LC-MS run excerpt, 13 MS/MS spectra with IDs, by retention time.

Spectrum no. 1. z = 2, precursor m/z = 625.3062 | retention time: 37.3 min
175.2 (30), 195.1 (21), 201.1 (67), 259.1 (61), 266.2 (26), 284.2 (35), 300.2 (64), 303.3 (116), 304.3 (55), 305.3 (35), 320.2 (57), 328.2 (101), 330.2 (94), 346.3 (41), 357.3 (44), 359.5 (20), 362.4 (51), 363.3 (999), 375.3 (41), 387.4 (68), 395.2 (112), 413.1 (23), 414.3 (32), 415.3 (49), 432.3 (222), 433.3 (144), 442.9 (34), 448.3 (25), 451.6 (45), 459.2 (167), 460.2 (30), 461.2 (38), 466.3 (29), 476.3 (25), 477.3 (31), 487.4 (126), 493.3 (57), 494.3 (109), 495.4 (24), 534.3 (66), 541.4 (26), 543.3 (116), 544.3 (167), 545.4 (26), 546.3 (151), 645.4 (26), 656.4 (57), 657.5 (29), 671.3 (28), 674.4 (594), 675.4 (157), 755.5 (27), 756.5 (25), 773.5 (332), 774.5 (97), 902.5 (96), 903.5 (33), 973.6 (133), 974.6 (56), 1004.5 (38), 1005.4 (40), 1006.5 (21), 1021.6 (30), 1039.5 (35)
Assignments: y2+ +RK 303.3, y3+ +E 432.3, y5+ +LE 674.4, y6+ +V 773.5, y6++ 387.4, y7+ +E 902.5, y8+ +A 973.6, y8++ 487.4, b4+ 477.3, y3-H2O+ 414.3, y3-NH3+ 415.3, y4-H2O+ 543.3, y4-NH3+ 544.3, y5-H2O+ 656.4, y6-H2O+ 755.5, b2-H2O+ 259.1, b3-H2O+ 330.2, b4-H2O+ 459.2, b6-H2O+ 671.3, a3+ 320.2, b4-H2O+ 13C 460.2, y4-NH3+ 13C 545.4, y5+ 13C 675.4, y6+ 13C 774.5, y7+ 13C 903.5, y8+ 13C 974.6
Ranked matches: {"EM(ox)AEVLEERK": 0.99}

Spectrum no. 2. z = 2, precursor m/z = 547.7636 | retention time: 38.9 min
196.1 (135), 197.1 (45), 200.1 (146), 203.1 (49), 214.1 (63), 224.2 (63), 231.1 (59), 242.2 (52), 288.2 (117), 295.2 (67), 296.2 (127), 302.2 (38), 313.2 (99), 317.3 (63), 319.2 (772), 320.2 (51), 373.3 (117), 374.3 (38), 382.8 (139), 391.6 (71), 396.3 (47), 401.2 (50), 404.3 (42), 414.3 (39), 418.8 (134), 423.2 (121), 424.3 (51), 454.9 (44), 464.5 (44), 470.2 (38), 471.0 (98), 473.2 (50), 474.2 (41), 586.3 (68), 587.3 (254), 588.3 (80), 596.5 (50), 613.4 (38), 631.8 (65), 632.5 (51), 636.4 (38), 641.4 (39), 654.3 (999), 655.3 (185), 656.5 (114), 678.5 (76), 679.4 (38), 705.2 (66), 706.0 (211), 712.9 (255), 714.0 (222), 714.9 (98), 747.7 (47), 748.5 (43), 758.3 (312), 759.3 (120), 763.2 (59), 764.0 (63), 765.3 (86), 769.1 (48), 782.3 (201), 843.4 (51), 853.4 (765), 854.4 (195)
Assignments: y3+ +SGR 319.2, y6+ +YGD 654.3, y7+ +Q 782.3, y8+ +A 853.4, b2+ +QI 242.2, b3+ +A 313.2, y3-NH3+ 302.2, y5-H2O+ 473.2, y7-NH3+ 765.3, y7-H2O++ 382.8, b2-H2O+ 224.2, b3-H2O+ 295.2, b3-NH3+ 296.2, b4-H2O+ 423.2, b5-H2O+ 586.3, b5-NH3+ 587.3, b7-H2O+ 758.3, b5-NH3+ 13C 588.3, y6+ 13C 655.3, y8+ 13C 854.4
Ranked matches: {"QIAQYGDSGR": 0.90}

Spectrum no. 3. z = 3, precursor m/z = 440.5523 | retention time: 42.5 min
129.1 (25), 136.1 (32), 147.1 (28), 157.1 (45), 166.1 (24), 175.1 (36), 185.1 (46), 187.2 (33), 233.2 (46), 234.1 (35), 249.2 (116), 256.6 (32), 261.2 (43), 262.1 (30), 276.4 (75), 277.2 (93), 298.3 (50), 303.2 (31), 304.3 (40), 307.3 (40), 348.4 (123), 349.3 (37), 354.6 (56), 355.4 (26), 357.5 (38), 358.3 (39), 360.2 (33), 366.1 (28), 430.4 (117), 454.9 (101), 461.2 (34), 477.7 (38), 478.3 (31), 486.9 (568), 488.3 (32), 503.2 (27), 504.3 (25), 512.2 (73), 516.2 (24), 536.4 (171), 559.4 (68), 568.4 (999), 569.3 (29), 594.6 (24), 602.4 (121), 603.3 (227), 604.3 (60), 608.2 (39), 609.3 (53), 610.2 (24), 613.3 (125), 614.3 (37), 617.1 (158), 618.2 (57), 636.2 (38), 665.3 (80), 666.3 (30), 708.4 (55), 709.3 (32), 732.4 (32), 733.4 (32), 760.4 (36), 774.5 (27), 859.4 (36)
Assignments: y1+ +R 175.1, y2+ +E 304.3, y4+ +HA 512.2, y5+ +T 613.3, y5++ 307.3, y6+ +M(ox) 760.4, y7+ +V 859.4, y7++ 430.4, y8++ +I 486.9, y9++ +Y 568.4, y10++ +P 617.1, b2+ +SP 185.1, b3+ +Y 348.4, b4+ +I 461.2, Imm-Y 136.1, y5+ 13C 614.3
Ranked matches: {"SPYIVM(ox)THAER": 0.99}

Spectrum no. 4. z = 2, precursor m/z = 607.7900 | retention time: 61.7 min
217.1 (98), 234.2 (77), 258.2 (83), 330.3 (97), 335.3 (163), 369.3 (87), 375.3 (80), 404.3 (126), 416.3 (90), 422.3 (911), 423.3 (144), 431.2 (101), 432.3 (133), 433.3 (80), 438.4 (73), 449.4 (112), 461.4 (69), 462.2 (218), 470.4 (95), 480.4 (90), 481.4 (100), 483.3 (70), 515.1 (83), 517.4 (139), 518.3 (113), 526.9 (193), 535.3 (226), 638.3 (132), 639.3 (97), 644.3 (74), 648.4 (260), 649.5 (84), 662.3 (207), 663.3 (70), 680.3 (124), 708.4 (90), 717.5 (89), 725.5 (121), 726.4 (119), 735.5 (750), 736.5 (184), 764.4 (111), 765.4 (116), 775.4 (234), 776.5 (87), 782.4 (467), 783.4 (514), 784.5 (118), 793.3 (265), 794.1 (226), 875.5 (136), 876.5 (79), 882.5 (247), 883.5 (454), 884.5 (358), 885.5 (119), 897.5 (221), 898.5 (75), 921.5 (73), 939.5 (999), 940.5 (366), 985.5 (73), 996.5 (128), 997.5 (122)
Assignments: y2+ +SK 234.2, y3+ +T 335.3, y4+ +S 422.3, y5+ +I 535.3, y6+ +I 648.4, y7+ +S 735.5, y8+ +M(ox) 882.5, y9+ +G 939.5, y9++ 470.4, b7+ 680.3, b8+ +I 793.3, y2-NH3+ 217.1, y5-H2O+ 517.4, y7-H2O+ 717.5, y9-H2O+ 921.5, y9-H2O++ 461.4, b3-H2O+ 258.2, b5-H2O+ 462.2, b7-H2O+ 662.3, b8-H2O+ 775.4, a8+ 765.4, y4+ 13C 423.3, y6+ 13C 649.5, y7+ 13C 736.5, b8-H2O+ 13C 776.5, y9+ 13C 940.5
Ranked matches: {"SGMGM(ox)SIISTSK": 0.99}

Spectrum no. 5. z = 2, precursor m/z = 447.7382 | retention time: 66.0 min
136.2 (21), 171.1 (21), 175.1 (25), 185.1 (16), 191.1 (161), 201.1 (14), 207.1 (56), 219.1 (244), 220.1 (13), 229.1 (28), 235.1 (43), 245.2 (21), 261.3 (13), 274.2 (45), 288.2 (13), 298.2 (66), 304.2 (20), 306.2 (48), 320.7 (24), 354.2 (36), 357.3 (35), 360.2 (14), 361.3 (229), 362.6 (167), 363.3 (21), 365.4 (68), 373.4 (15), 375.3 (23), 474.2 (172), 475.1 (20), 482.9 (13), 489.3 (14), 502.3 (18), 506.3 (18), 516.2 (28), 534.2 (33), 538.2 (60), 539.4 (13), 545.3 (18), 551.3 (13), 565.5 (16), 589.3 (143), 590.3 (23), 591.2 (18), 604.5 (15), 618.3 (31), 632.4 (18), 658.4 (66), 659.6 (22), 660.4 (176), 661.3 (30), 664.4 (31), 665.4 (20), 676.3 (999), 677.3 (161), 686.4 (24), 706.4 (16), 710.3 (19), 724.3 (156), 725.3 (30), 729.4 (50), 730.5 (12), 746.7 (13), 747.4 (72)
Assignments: y1+ +R 175.1, y2+ +V 274.2, y3+ +S 361.3, y4+ +L 474.2, y5+ +D 589.3, y6+ +S 676.3, y7+ +A 747.4, b2+ +FA 219.1, b3+ +S 306.2, b5+ +DL 534.2, y6-H2O+ 658.4, y7-H2O+ 729.4, b5-H2O+ 516.2, a2+ 191.1, y4+ 13C 475.1, y5+ 13C 590.3, y6+ 13C 677.3, y7-H2O+ 13C 730.5
Ranked matches: {"FASDLSVR": 0.99}

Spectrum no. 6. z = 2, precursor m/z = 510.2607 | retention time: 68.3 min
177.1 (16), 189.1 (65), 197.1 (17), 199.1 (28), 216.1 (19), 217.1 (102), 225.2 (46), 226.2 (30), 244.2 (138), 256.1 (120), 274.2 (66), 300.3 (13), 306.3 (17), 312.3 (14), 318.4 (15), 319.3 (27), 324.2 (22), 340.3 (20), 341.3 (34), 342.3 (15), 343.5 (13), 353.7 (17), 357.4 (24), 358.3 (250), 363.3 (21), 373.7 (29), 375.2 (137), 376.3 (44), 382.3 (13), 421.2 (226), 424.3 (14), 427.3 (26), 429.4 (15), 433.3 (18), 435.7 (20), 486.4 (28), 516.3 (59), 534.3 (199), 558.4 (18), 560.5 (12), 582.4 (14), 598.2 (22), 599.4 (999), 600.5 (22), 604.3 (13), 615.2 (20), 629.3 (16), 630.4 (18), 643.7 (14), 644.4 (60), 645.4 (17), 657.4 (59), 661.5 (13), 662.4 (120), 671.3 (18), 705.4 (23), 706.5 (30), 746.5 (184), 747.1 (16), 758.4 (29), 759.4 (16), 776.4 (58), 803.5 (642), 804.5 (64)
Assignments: y2+ +PK 244.2, y3+ +N 358.3, y4+ +Q 486.4, y5+ +L 599.4, y6+ +F 746.5, y6++ 373.7, y7+ +G 803.5, b2+ +DT 217.1, b3+ +G 274.2, b4+ +F 421.2, b5+ +L 534.3, b6+ +Q 662.4, b7+ +N 776.4, y3-NH3+ 341.3, b2-H2O+ 199.1, b3-H2O+ 256.1, b5-H2O+ 516.3, b6-H2O+ 644.4, b7-H2O+ 758.4, a2+ 189.1, y5+ 13C 600.5, y7+ 13C 804.5
Ranked matches: {"DTGFLQNPK": 0.99}

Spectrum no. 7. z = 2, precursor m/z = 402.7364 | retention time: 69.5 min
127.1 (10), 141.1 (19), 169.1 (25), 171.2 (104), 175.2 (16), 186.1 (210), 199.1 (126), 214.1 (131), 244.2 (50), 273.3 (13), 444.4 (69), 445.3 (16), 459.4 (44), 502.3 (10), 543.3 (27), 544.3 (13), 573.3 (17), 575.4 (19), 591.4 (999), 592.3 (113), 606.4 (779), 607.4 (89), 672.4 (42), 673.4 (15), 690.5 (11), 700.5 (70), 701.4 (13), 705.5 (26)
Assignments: y2+ +PK 244.2, y5+ +FTV 591.4, b2+ +NV 214.1, y6-H2O+ 672.4, b5-H2O+ 543.3, a2+ 186.1, y5+ 13C 592.3
Ranked matches: {"NVFTVPK": 0.90}

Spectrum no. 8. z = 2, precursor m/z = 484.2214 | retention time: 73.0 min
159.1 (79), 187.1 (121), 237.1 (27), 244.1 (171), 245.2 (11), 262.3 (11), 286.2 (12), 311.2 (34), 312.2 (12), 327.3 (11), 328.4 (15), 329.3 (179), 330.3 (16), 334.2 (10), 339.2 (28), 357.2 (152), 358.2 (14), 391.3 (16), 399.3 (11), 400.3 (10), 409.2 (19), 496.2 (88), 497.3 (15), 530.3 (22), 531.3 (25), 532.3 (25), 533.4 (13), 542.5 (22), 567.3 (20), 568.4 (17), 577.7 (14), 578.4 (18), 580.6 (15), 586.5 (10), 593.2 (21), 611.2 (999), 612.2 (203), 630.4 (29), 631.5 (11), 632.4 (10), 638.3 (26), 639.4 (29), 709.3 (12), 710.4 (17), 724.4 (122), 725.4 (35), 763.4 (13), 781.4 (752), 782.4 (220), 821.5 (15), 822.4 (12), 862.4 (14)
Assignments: y4+ 496.2, y5+ +D 611.2, y6+ +I 724.4, y7+ +G 781.4, b2+ +DA 187.1, b3+ +G 244.1, b4+ +I 357.2, y5-H2O+ 593.2, b4-H2O+ 339.2, a2+ 159.1, a4+ 329.3, a6+ 531.3, b4+ 13C 358.2, y4+ 13C 497.3, y5+ 13C 612.2, y6+ 13C 725.4, y7+ 13C 782.4
Ranked matches: {"DAGIDSFDK": 0.99}

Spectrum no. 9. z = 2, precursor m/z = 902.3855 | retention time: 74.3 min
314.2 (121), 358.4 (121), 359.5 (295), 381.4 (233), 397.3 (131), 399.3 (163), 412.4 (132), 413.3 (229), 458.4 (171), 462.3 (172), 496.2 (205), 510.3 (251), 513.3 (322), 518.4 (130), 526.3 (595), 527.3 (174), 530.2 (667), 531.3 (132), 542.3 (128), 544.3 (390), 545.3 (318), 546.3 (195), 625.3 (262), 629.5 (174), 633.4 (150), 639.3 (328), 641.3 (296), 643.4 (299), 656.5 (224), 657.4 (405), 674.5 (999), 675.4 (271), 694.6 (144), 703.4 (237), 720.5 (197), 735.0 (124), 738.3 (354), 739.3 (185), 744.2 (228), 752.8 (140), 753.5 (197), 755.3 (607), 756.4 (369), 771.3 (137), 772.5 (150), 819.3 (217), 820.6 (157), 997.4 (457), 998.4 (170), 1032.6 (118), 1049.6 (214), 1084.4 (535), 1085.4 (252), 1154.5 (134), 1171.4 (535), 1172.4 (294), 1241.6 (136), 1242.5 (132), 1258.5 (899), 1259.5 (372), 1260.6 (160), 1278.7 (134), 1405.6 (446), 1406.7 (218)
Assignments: y4+ 526.3, y5+ +D 641.3, y6+ +N 755.3, y8+ +NQ 997.4, y9+ +S 1084.4, y10+ +S 1171.4, y11+ +S 1258.5, y12+ +F 1405.6, y13++ +V 752.8, b4+ 399.3, b5+ +F 546.3, b6+ +S 633.4, b7+ +S 720.5, b10+ +SNQ 1049.6, b12+ +ND 1278.7, y10-NH3+ 1154.5, a5+ 518.4, y12++ or b7-NH3+ 703.4, y4+ 13C 527.3, y6+ 13C 756.4, y8+ 13C 998.4, y9+ 13C 1085.4, y10+ 13C 1172.4, y11+ 13C 1259.5, y12+ 13C 1406.7
Ranked matches: {"GIEVFSSSNQNDGM(ox)M(ox)R": 0.99}

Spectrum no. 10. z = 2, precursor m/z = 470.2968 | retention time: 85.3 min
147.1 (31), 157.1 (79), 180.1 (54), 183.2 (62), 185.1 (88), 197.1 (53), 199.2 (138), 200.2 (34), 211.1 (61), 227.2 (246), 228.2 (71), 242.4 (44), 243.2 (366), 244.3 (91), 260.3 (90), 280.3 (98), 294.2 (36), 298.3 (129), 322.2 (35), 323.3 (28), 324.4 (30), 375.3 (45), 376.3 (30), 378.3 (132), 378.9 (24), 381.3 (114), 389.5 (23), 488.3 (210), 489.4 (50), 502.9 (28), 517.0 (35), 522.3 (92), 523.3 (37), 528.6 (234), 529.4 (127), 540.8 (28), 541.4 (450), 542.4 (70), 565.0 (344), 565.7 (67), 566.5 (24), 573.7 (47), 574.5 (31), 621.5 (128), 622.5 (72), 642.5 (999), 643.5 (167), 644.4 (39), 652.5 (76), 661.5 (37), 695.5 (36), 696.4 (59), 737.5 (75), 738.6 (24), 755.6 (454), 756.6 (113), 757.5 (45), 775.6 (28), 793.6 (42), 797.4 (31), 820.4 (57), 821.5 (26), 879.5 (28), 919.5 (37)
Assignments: y1+ +K 147.1, y2+ +L 260.3, y5+ +API 541.4, y6+ +T 642.5, y7+ +L 755.6, y7++ 378.3, b2+ +SP 185.1, b3+ +L 298.3, b8+ 793.6, y7-H2O+ 737.5, b3-H2O+ 280.3, b4-H2O+ 381.3, b8-H2O+ 775.6, a2+ 157.1, a7+ 652.5, y5+ 13C 542.4, y6+ 13C 643.5, y7+ 13C 756.6
Ranked matches: {"SPLTAPILK": 0.95}

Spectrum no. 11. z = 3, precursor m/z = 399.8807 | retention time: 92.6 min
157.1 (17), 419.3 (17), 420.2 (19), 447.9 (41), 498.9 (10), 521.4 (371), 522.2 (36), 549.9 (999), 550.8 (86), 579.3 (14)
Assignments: y4+ 579.3, y7++ +DLS 447.9, y8++ +F 521.4, y9++ +G 549.9, b2+ +VG 157.1, b4+ +FD 419.3
Ranked matches: {"VGFDLSFERK": 0.99}

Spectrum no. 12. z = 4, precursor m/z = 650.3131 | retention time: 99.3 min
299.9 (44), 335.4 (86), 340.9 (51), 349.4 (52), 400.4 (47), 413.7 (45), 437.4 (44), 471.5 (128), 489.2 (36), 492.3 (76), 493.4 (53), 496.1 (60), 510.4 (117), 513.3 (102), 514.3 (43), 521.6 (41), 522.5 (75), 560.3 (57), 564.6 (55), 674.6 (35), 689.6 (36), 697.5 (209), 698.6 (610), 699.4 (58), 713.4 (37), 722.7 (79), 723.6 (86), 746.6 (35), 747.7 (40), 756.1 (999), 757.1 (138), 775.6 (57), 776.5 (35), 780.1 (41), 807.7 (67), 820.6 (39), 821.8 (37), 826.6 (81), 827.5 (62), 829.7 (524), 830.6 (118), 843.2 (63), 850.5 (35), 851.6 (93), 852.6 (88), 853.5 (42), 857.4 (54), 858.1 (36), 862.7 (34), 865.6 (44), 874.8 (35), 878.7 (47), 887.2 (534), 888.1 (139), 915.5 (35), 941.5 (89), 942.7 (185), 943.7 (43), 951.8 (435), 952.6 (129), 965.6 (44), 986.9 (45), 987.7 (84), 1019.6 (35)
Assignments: y5+ 560.3, y7+ +SQ 775.6, y9+ +DE 1019.6, y9++ 510.4, y12++ +VNY 698.6, y13++ +D 756.1, y14++ +F 829.7, y15++ +D 887.2, y16++ +E 951.8, b4+ 513.3, b6+ +LA 697.5, b7+ +E 826.6, b8+ +D 941.5, b8++ 471.5, y16-H2O++ 942.7, b4+ 13C 514.3, y7+ 13C 776.5
Ranked matches: {"LRDQLAEDFDVNYDESQSIGKR": 0.99}

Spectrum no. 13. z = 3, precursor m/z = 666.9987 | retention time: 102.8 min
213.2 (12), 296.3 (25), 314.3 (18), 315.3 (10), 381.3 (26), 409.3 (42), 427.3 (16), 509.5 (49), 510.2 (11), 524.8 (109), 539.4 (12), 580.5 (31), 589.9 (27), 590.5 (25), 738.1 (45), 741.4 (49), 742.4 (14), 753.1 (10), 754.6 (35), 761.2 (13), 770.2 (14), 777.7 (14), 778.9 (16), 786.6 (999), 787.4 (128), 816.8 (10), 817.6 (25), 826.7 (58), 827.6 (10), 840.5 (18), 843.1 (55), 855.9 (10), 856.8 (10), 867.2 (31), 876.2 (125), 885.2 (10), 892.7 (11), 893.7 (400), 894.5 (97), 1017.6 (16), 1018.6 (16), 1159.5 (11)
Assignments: y6+ 741.4, y14++ 826.7, y15++ +V 876.2, b7+ 786.6, b10++ +PEF 580.5, b13++ +VDT 738.1, y14-H2O++ 817.6, y15-H2O++ 867.2, y6+ 13C 742.4
Ranked matches: {"TFVLTHSPEFVDTYNTK": 0.90}

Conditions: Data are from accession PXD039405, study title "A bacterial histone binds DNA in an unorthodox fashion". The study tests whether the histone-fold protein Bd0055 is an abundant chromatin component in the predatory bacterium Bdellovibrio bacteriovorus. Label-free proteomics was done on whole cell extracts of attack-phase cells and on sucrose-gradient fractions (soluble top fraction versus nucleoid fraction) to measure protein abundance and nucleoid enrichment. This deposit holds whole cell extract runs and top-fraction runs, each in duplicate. Conditions of this sample: organism: Bdellovibrio bacteriovorus; material: cells; extract: sucrose gradient top fraction (soluble cytosolic proteins); method: LTQ Orbitrap Velos, CID, 120 min stepped gradient. Protein cleavage by trypsin. Fragmented using CID. Low-resolution MS/MS; allow 0.5 m/z on fragment masses.